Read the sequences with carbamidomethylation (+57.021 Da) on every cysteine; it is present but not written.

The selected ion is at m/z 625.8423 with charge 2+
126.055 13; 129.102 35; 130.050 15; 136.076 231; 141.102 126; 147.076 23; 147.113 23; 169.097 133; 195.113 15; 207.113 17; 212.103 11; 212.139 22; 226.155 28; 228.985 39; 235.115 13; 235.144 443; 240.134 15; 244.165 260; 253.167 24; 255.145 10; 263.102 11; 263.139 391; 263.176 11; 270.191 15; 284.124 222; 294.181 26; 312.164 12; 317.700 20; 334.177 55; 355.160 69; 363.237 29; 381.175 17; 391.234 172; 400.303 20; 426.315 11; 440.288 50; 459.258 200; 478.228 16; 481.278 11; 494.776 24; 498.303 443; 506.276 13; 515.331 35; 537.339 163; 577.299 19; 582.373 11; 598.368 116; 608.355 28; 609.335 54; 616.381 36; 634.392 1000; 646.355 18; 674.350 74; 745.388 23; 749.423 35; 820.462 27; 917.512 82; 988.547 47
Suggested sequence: VYAPADPPPVPK (confidence 99%)
Calculated monoisotopic mass: 1249.6707 Da; Precursor mass error: -0.5 ppm; Intensity explained: 77%; Backbone bonds with an ion: 9 of 11; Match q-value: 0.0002; Measured neutral mass: 1249.670 Da; Residues the ladder does not order: V1-Y2, P9-V10
Peak labels: y1-H2O = 129.102; immonium Y = 136.076; int AP-CO = 141.102; y1 = 147.113; int AP = 169.097; int PP = 195.113; y2-H2O = 226.155; a2 = 235.144; int APA = 240.134; y2 = 244.165; b2 = 263.139; int PAD = 284.124; int PPV = 294.181; y6 2+ = 317.700; b3 = 334.177; int APAD = 355.160; int PADP = 381.175; int PPPV = 391.234; y4 = 440.288; y9 2+ = 459.258; int PADPP = 478.228; y10 2+ = 494.776; y5 = 537.339; y6 = 634.392; y7 = 749.423; y8 = 820.462; y9 = 917.512; y10 = 988.547

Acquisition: The sample: organism: Metallosphaera javensis; material: whole cells; treatment: none (host monoculture). Protease used: trypsin. Instrument: Orbitrap Exploris 480, HCD.